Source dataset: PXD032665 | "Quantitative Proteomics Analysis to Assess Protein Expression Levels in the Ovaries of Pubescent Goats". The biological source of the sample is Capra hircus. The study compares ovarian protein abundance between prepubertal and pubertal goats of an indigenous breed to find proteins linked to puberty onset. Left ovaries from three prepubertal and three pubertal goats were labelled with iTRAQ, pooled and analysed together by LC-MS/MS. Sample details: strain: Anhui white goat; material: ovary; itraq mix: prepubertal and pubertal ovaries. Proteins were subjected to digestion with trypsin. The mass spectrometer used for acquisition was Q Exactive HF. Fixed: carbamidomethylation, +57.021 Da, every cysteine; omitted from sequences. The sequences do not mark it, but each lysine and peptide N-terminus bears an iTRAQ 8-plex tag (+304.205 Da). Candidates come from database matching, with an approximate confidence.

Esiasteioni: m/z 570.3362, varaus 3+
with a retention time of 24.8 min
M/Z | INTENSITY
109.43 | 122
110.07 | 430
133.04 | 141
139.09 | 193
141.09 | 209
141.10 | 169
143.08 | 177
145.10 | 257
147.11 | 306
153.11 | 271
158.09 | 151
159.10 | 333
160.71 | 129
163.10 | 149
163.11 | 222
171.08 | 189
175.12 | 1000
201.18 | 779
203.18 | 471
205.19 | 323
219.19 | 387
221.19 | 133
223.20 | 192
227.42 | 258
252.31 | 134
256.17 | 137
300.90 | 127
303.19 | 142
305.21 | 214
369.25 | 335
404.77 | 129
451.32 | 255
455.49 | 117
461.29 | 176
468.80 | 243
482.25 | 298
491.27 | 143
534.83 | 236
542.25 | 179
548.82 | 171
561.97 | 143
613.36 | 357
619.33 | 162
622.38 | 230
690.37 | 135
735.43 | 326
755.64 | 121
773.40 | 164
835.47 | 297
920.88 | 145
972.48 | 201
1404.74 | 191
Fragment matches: 175.12 (y1), 613.36 (y5), 972.48 (y8), 369.25 (b1²⁺), 404.77 (b2²⁺), 468.80 (b3²⁺), 548.82 (b4²⁺), 158.09 (y1-NH3), 133.04 (immonium C(cam)), 305.21 (tag ion)
Hits:
* KAQCPIVER, 95%
Modifications: only the fixed ones; Chemical formula: C60[13C]14H129N21[15N]2O20S; Theoretical neutral mass: 1707.9915 Da; Mass error: -2.8 ppm; Intensity explained: 24%; Backbone bonds with an ion: 5 of 8; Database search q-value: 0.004; Measured neutral mass: 1707.987 Da; Stretches of unproven order: P5-E8